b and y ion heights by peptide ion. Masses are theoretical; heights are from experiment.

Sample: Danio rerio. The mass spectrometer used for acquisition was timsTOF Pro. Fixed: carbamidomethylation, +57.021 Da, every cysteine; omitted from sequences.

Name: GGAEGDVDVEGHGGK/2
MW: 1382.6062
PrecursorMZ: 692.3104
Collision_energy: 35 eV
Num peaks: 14
261.156 38 y3
398.215 63 y4
455.236 45 y5
487.178 77 b6
584.279 75 y6
683.347 95 y7
701.274 14 b8
798.374 51 y8
800.342 91 b9
897.442 80 y9
929.385 14 b10
1012.469 15 y10
1069.491 100 y11
1123.465 35 b12

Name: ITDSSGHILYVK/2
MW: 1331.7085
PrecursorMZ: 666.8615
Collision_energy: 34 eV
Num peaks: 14
246.181 83 y2
330.166 72 b3
409.245 57 y3
417.198 71 b4
522.329 100 y4
635.413 17 y5
698.310 32 b7
772.472 14 y6
811.394 18 b8
829.493 43 y7
916.525 29 y8
924.479 85 b9
1003.557 51 y9
1118.584 77 y10

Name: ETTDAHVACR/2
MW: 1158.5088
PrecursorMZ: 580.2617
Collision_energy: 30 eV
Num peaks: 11
335.150 49 y2
447.172 79 b4
505.255 100 y4
518.209 38 b5
642.314 71 y5
655.268 60 b6
713.351 38 y6
754.337 14 b7
825.374 43 b8
828.378 68 y7
929.426 23 y8

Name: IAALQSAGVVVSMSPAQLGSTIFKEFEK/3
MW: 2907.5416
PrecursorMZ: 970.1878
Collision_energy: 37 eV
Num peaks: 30
256.166 54 b3
369.250 100 b4
423.224 23 y3
497.308 43 b5
552.266 40 y4
584.340 17 b6
593.311 23 y10^2
649.853 43 y11^2
655.377 62 b7
680.361 29 y5
712.399 23 b8
797.927 39 y14^2
811.467 25 b9
827.430 35 y6
841.443 47 y15^2
906.964 76 y16^2
910.536 39 b10
940.514 37 y7
950.480 42 y17^2
1000.014 56 y18^2
1049.548 22 y19^2
1096.636 21 b12
1099.082 13 y20^2
1127.593 75 y21^2
1128.594 21 y9
1163.112 36 y22^2
1185.615 8 y10
1206.628 38 y23^2
1270.657 17 y24^2
1362.718 26 y26^2

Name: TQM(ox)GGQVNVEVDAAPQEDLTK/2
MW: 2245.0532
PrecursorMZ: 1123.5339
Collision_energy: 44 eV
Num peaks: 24
230.114 54 b2
361.245 49 y3
377.149 34 b3
434.170 15 b4
476.271 70 y4
491.192 29 b5
605.314 25 y5
619.250 54 b6
718.319 70 b7
733.373 51 y6
830.425 100 y7
832.362 96 b8
901.463 90 y8
931.430 44 b9
972.500 11 y9
1060.473 11 b10
1087.527 97 y10
1159.541 49 b11
1186.595 27 y11
1274.568 24 b12
1315.638 30 y12
1345.605 11 b13
1416.642 42 b14
1528.749 27 y14

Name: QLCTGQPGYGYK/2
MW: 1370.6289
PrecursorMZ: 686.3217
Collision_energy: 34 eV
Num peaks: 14
242.150 6 b2
310.176 10 y2
367.198 24 y3
402.181 8 b3
503.228 9 b4
530.261 10 y4
560.250 5 b5
587.282 6 y5
684.335 100 y6
688.308 7 b6
812.394 3 y7
869.415 8 y8
970.463 17 y9
1130.494 6 y10

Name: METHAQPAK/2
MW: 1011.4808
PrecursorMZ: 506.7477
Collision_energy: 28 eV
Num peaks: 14
218.150 32 y2
261.090 7 b2
315.203 100 y3
362.138 40 b3
443.261 42 y4
499.197 59 b4
514.298 60 y5
570.234 76 b5
651.357 42 y6
698.293 54 b6
752.405 52 y7
795.345 7 b7
866.383 25 b8
881.448 13 y8

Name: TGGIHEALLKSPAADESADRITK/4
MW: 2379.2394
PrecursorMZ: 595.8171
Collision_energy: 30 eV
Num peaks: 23
352.208 93 y6^2
361.245 16 y3
395.725 62 y7^2
460.246 47 y8^2
466.241 46 b5
553.278 70 y10^2
554.311 55 b11^2
588.796 58 y11^2
595.283 39 b6
602.838 100 b12^2
637.323 97 y12^2
666.321 27 b7
680.839 53 y13^2
703.410 27 y6
731.388 76 b15^2
779.405 24 b8
790.442 50 y7
839.426 32 b17^2
892.489 28 b9
919.484 32 y8
1034.511 12 y9
1105.548 36 y10
1176.585 12 y11

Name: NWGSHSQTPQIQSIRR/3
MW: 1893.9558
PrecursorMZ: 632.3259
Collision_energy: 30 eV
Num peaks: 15
301.130 100 b2
499.299 53 y8^2
531.336 17 y4
549.823 39 y9^2
582.242 22 b5
613.852 35 y10^2
657.368 78 y11^2
669.274 8 b6
725.897 49 y12^2
769.413 45 y13^2
772.479 24 y6
797.333 41 b7
797.924 95 y14^2
860.929 25 b15^2
997.590 27 y8

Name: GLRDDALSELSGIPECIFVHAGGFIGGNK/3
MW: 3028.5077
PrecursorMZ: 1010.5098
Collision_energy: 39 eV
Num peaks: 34
375.199 49 y4
375.201 13 y8^2
442.241 28 b4
479.235 30 b9^2
479.249 76 y10^2
488.283 87 y5
528.783 81 y11^2
535.777 13 b10^2
557.268 31 b5
579.293 49 b11^2
607.804 76 b12^2
628.305 39 b6
635.351 31 y6
658.859 51 y13^2
664.346 100 b13^2
692.373 63 y7
741.389 82 b7
749.394 79 y8
820.431 58 y9
851.922 27 y16^2
936.975 66 y18^2
957.464 15 b9
957.490 36 y10
980.491 61 y19^2
987.485 28 b18^2
1037.020 57 b19^2
1037.033 61 y20^2
1070.548 15 b10
1105.549 51 b20^2
1141.068 64 b21^2
1157.580 33 b11
1214.601 42 b12
1327.685 82 b13
1442.208 19 b28^2

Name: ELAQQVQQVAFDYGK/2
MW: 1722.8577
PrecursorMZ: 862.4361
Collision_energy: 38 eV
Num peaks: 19
243.134 26 b2
314.171 16 b3
367.198 34 y3
442.230 14 b4
482.225 100 y4
570.288 35 b5
629.293 39 y5
669.357 15 b6
700.330 57 y6
797.415 19 b7
799.398 33 y7
925.474 15 b8
927.457 31 y8
1024.542 22 b9
1055.516 20 y9
1154.584 33 y10
1242.648 11 b11
1282.643 5 y11
1481.738 10 y13

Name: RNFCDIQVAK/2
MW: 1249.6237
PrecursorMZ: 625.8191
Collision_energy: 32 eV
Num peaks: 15
218.150 41 y2
271.151 8 b2
317.218 18 y3
418.220 37 b3
445.277 36 y4
558.361 40 y5
578.250 27 b4
673.388 28 y6
693.277 100 b5
806.361 41 b6
833.419 15 y7
934.420 49 b7
1033.488 24 b8
1094.530 9 y9
1104.526 17 b9

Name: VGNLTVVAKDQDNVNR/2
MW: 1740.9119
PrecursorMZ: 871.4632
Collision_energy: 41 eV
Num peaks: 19
271.140 47 b3
289.162 34 y2
384.224 81 b4
388.230 52 y3
485.272 32 b5
502.273 100 y4
584.340 78 b6
617.300 24 y5
683.409 81 b7
745.359 11 y6
754.446 51 b8
860.386 41 y7
882.541 15 b9
988.481 32 y8
1059.518 28 y9
1158.586 63 y10
1257.655 30 y11
1358.702 11 y12
1453.765 16 b14

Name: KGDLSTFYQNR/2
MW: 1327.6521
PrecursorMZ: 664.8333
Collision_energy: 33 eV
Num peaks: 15
289.162 69 y2
301.151 71 b3
414.235 100 b4
417.220 60 y3
501.267 65 b5
580.284 97 y4
602.314 29 b6
727.352 68 y5
749.383 29 b7
828.400 71 y6
912.446 58 b8
915.432 47 y7
1028.516 18 y8
1143.543 34 y9
1200.564 68 y10